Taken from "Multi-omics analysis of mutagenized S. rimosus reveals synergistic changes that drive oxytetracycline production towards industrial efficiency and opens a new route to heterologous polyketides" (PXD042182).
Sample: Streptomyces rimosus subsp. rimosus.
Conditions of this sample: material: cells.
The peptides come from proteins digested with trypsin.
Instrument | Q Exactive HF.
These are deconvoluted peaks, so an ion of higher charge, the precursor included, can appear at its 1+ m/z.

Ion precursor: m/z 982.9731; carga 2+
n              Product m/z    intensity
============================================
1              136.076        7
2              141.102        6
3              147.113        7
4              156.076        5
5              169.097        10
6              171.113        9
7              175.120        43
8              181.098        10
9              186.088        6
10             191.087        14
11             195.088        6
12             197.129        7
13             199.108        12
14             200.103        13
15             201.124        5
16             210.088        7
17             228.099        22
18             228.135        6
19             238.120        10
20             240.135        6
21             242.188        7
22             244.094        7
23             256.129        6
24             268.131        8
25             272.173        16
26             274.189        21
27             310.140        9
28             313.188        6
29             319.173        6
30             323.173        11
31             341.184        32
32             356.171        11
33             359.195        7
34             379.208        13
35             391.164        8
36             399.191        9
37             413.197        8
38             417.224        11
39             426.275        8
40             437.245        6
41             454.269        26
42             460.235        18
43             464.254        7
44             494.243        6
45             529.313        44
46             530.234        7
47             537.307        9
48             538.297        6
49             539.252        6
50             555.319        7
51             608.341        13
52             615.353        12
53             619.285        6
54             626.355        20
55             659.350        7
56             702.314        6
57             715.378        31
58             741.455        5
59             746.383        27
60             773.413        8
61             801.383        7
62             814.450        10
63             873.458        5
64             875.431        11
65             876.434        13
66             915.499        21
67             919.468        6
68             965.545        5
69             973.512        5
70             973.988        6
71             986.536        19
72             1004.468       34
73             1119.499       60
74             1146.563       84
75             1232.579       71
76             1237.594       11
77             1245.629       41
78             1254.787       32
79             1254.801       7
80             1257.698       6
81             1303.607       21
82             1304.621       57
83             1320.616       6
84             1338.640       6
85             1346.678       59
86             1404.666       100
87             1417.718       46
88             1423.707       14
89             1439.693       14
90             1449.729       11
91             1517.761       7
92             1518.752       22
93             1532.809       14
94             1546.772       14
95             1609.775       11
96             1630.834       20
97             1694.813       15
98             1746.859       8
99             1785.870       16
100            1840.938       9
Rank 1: YGPTEATVC[+57.0215]ATVGEPLSGR (99%)
Modified residues: carbamidomethylation on C9
Elemental formula: C83H133N23O30S
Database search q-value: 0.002
From protein: Tyrocidine synthase 3 (tycC3, A0ABY3YY77)
Location: 1741-1759
Species: Streptomyces rimosus
Order taken from the database: Y1-T4, G13-E14, P15-L16, S17-G18
Peak identities:
ion	m/z
imm. Y	136.076
y1	175.120
internal GPT-H2O	238.120
internal GPT	256.129
y3	319.173
internal PTEA	399.191
y5	529.313
b5-H2O	530.234
b6	619.285
b7-H2O	702.314
y7	715.378
b8-H2O	801.383
y8	814.450
y9	915.499
precursor-H2O 2+	973.988
y10	986.536
y11	1146.563
b12-H2O	1232.579
y12	1245.629
y13	1346.678
y14	1417.718
y15	1546.772